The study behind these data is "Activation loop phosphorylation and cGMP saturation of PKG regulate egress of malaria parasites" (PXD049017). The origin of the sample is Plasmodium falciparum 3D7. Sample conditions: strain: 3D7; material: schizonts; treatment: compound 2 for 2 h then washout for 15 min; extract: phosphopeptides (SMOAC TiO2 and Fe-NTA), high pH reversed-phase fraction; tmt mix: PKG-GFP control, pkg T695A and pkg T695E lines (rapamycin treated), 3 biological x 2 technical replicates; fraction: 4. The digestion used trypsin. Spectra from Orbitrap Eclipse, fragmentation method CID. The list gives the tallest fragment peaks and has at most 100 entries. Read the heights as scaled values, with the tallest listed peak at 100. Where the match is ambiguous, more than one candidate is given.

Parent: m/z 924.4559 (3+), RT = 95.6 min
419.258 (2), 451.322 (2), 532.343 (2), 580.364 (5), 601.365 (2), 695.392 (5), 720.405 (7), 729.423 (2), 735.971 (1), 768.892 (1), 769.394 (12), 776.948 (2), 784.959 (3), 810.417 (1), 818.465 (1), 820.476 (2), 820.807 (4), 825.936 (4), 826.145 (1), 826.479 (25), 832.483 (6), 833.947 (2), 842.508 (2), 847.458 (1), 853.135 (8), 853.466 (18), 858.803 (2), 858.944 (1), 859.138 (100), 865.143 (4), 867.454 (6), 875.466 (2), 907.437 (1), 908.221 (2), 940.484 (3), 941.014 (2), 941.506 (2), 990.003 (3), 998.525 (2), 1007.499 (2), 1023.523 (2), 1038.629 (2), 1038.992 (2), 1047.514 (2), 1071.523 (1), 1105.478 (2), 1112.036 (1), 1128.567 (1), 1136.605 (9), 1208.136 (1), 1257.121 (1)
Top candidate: [+304.2071]-NIS[+79.9663]QIT[+79.9663]IK[+304.2071]T[+79.9663]NDDEK[+304.2071]
Probability correct: 0.98
Modifications: a TMTpro tag on the N-terminus, phosphorylation on S3, phosphorylation on T6, a TMTpro tag on K8, phosphorylation on T9 and a TMTpro tag on K14; Calculated mass: 2770.3414 Da; Mass error: +1.6 ppm; Explained intensity: 32%; Bonds covered: 10 of 13; Source protein: CCAAT-box DNA binding protein subunit B (PF3D7_0618000, C6KT20); Protein's organism: Plasmodium falciparum; Observed mass: 2770.346 Da; Order taken from the database: S3-I5, T9-N10
Explained peaks:
| m/z | ion |
|---|---|
| 451.322 | y1 +K[+304.2071] |
| 580.364 | y2 +E |
| 695.392 | y3 +D |
| 810.417 | y4 +D |
| 1105.478 | y6 +T[+79.9663]N |
| 769.394 | y7 2+ +K[+304.2071] |
| 825.936 | y8 2+ +I |
| 419.258 | b1 +[+304.2071]-N |
| 532.343 | b2 +I |
| 940.484 | b5 +S[+79.9663]QI |
| 833.947 | b8 2+ +T[+79.9663]IK[+304.2071] |
| 1038.992 | b11 2+ +T[+79.9663]ND |
| 907.437 | y5-NH3 |
| 1007.499 | y6-H3PO4 |
| 720.405 | y7-H3PO4 2+ |
| 776.948 | y8-H3PO4 2+ |
| 867.454 | y9-H3PO4 2+ |
| 1071.523 | y12-H3PO4 2+ |
| 601.365 | b3-H3PO4 |
| 729.423 | b4-H3PO4 |
| 842.508 | b5-H3PO4 |
| 1023.523 | b6-H3PO4 |
| 1136.605 | b7-H3PO4 |
| 784.959 | b8-H3PO4 2+ |
| 875.466 | b9-H3PO4 2+ |
| 990.003 | b11-H3PO4 2+ |
| 1047.514 | b12-H3PO4 2+ |
| 1112.036 | b13-H3PO4 2+ |